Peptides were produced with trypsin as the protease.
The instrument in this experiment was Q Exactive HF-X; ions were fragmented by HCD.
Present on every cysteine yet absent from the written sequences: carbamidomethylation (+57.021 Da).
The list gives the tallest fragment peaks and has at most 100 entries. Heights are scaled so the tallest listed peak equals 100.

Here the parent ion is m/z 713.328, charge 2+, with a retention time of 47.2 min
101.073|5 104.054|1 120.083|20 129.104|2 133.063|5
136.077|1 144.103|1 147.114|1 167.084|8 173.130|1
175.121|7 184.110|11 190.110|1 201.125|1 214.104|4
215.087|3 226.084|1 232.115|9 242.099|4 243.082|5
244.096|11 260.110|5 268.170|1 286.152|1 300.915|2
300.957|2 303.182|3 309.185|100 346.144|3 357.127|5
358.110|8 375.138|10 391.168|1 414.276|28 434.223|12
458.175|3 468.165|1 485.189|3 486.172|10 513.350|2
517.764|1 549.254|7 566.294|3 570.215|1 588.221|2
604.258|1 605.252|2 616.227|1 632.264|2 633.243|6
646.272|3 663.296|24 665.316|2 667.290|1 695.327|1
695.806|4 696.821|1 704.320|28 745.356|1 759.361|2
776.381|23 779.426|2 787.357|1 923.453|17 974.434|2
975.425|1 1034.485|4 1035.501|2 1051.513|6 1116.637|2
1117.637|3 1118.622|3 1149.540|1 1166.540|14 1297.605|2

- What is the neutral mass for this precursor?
  With 1.00728 as the proton mass, (m/z − 1.00728) × 2 = 1424.641 Da.

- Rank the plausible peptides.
  QMDQFLNDMQR
Estimated confidence: confident
Next best: none in contention

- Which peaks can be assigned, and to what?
  175.121 y1 | 303.182 y2 | 434.223 y3 | 549.254 y4 | 663.296 y5 | 776.381 y6 | 923.453 y7 | 1051.513 y8 | 1166.540 y9 | 260.110 b2 | 375.138 b3 | 286.152 y2-17 | 646.272 y5-17 | 759.361 y6-17 | 1034.485 y8-17 | 242.099 b2-18 | 243.082 b2-17 | 357.127 b3-18 | 358.110 b3-17 | 485.189 b4-18 | 486.172 b4-17 | 632.264 b5-18 | 633.243 b5-17 | 101.073 a1 | 232.115 a2 | 704.320 precursor-18(2+) | 244.096 internal DQ | 391.168 internal DQF | 104.054 Imm-M | 120.083 Imm-F

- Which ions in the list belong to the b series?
  b2 and b3.

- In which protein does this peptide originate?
  Trigger factor (tig, A0A4R9CHU2, Carnobacterium divergens), residues 316 to 326 (other genes whose proteins hold it: 1).